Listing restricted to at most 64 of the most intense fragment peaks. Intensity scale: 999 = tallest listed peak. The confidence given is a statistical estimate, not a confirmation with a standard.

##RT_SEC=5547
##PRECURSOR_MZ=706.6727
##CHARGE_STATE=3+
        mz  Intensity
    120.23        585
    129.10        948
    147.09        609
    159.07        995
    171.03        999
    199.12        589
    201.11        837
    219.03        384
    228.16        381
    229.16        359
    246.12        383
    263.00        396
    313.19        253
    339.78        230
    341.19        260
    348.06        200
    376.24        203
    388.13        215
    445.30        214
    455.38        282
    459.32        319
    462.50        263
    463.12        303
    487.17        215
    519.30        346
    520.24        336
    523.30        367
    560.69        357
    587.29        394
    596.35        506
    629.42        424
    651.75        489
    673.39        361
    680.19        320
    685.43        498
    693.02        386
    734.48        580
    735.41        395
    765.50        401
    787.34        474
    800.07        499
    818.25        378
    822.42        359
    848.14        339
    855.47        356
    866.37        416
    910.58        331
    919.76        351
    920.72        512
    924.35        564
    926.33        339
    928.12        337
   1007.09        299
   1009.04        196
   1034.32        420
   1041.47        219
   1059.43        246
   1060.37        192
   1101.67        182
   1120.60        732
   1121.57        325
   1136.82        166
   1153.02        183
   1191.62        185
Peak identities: y1 (147.09), y2 (246.12), y7 (924.35), y9 (1120.60), y9²⁺ (560.69), y10 (1191.62), y10²⁺ (596.35), y12²⁺ (734.48), y13²⁺ (800.07), b2 (263.00), y2-H2O (228.16), y6 or b13²⁺ (787.34), immonium W (159.07), y9 13C (1121.57)
Top candidate: DM[+15.9949]QEMFEAPVHLELWVK (prob. 98%)
Modifications: oxidation on M2
Chemical formula: C96H144N22O28S2
Explained intensity: 28%
Bond coverage: 8 of 16
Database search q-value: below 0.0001
Order taken from the database: D1-M2, Q3-E4, F6-E7, P9-V10, H11-W15

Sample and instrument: Proteins were proteolysed with trypsin. Fragment spectra were generated by HCD and measured on Orbitrap Fusion. Fragments were measured at unit resolution, so match them within 0.5 m/z.